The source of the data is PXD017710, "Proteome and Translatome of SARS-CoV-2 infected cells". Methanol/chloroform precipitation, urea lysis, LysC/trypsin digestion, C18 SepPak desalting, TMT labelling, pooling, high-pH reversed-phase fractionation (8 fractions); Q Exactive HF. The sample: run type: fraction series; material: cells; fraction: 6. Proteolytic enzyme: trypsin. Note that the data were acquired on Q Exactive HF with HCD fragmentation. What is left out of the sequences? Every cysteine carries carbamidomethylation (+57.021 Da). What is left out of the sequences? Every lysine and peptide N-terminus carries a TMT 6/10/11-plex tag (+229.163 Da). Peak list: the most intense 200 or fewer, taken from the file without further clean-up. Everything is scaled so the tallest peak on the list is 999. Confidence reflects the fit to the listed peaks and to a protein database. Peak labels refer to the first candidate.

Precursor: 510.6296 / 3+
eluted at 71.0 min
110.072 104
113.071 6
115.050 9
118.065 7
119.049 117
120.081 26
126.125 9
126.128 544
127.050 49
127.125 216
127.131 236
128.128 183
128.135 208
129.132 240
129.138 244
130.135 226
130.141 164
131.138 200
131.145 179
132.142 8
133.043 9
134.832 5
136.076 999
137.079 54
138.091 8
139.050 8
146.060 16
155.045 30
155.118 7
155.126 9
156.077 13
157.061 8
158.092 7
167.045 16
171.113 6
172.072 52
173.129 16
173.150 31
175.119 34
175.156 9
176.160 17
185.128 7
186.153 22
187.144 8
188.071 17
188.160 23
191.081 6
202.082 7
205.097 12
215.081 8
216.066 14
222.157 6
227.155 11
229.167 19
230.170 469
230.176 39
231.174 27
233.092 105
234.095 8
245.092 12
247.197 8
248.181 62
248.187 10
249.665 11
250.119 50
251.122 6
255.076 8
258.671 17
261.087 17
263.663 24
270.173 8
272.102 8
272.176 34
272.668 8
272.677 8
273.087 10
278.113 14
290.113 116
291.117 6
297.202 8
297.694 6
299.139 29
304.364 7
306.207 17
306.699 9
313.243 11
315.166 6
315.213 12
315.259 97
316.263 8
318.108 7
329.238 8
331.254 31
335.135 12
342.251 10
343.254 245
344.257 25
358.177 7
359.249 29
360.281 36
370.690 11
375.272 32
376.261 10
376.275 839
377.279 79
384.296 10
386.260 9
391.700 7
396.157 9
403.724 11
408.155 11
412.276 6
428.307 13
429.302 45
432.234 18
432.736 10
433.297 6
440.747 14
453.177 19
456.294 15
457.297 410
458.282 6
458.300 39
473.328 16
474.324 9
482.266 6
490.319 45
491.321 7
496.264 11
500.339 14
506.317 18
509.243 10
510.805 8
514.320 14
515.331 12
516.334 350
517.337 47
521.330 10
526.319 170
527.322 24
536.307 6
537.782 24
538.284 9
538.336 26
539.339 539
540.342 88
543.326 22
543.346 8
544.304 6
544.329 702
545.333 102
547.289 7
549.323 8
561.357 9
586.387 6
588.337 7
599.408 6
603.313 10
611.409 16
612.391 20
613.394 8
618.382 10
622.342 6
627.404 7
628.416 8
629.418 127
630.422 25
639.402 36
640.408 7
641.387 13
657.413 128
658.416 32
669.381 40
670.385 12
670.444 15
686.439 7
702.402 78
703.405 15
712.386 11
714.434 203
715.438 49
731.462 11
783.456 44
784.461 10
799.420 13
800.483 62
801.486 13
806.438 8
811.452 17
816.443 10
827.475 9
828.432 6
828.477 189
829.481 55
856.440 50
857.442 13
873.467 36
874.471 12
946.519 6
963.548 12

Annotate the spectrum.
y1	376.28
y2	539.34
y2^2	270.17
y3	702.40
y4	816.44
y5	873.47
b1	343.25
b2	457.30
b3	544.33
b4	657.41
b5	714.43
b6	828.48
y1-NH3	359.25
y2-H2O	521.33
y4-NH3	799.42
y5-NH3	856.44
b3-H2O	526.32
b4-H2O	639.40
b6-NH3	811.45
a1	315.26
a2	429.30
a3	516.33
a4	629.42
a5	686.44
a6	800.48
int(IG)	171.11
int(GN)	172.07
int(NS)	202.08
int(NY-CO)	250.12
int(NY)	278.11
int(NSI)	315.17
int(GNY)	335.14
imm Y	136.08
tag ion	230.17
reporter ion	126.13
reporter ion	126.13
reporter ion	127.13
reporter ion	127.13
reporter ion	128.13
reporter ion	128.14
reporter ion	129.13
reporter ion	129.14
reporter ion	130.14
reporter ion	130.14
reporter ion	131.14
reporter ion	131.15
reporter ion+i	132.14
imm Y+i	137.08
tag ion+i	231.17
int(NY-CO)+i	251.12
a1+i	316.26
b1+i	344.26
y1+i	377.28
b2+i	458.30
a3+i	517.34
b3-H2O+i	527.32
y2+i	540.34
b3+i	545.33
a4+i	630.42
b4-H2O+i	640.41
b4+i	658.42
y3+i	703.41
b5+i	715.44
a6+i	801.49
b6+i	829.48
y5-NH3+i	857.44
y5+i	874.47

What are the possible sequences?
{"LNSIGNYYK": "99%"}

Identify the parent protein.
Delta(24)-sterol reductase (DHCR24, Q15392), residues 293 to 301.

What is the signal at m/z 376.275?
The ion at m/z 376.275 is y1, corresponding to the last residue (K), charge 1+.